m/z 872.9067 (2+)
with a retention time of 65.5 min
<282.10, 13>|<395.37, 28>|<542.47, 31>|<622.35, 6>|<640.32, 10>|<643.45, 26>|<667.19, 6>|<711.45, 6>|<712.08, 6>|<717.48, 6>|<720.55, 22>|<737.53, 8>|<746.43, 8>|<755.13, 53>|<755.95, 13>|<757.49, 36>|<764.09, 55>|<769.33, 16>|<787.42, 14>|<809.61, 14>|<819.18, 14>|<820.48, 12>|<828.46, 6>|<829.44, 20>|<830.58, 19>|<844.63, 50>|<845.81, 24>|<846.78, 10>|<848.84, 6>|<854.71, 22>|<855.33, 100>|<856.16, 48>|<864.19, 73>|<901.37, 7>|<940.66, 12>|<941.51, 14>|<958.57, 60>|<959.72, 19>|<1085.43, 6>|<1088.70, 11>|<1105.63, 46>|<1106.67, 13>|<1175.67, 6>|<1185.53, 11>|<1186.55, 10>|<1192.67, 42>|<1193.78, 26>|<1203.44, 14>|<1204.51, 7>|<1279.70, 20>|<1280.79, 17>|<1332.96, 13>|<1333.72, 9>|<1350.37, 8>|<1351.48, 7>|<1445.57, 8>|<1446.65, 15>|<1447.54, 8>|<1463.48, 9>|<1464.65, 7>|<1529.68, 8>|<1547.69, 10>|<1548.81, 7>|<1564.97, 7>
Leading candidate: AFSC(+57.02)SSFNSNTFLTR(+6.02) (confidence 99%)
PTMs: carbamidomethylation on C4 and a heavy SILAC label on R15 | Share of listed intensity explained: 68% | Backbone bonds with an ion: 12 of 14 | From protein: Ran GTPase-activating protein 1 (Rangap1, P46061) | Location: 503-517 | Protein's organism: Mus musculus | Stretches of unproven order: A1-F2, T14-R15
Interpreted peaks:
- y2, 282.10
- y3, 395.37
- y4, 542.47
- y5, 643.45
- y6, 757.49
- y7, 844.63
- y8, 958.57
- y9, 1105.63
- y10, 1192.67
- y11, 1279.70
- y12²⁺, 720.55
- y13²⁺, 764.09
- b6, 640.32
- b7, 787.42
- b8, 901.37
- b11, 1203.44
- y8-NH3, 941.51
- y9-NH3, 1088.70
- y10-NH3, 1175.67
- y12-H2O²⁺, 711.45
- y13-H2O²⁺, 755.13
- y14-H2O²⁺, 828.46
- b6-H2O, 622.35
- b7-H2O, 769.33
- b10-NH3, 1085.43
- b11-H2O, 1185.53
- b13-H2O, 1445.57
- b13-NH3, 1446.65
- b14-NH3, 1547.69
- precursor-H2O²⁺, 864.19
- y7 iso1, 845.81
- y8 iso1, 959.72
- y9 iso1, 1106.67
- y10 iso1, 1193.78
- b11 iso1, 1204.51
- y11 iso1, 1280.79
- b13-NH3 iso1, 1447.54
- b14-NH3 iso1, 1548.81

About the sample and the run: The sample under study is from Mus musculus. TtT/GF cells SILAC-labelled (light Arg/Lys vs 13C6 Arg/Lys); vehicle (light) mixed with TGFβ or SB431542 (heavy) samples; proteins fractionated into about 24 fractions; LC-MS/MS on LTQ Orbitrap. Conditions of this sample: strain: TtT/GF; material: cultured cells; silac mix: vehicle (light) and SB431542 TGFβ receptor I inhibitor (heavy); fraction: fraction 17. Cleaved with trypsin. Instrument used: LTQ Orbitrap. MS2 resolution: low (0.5 m/z tolerance).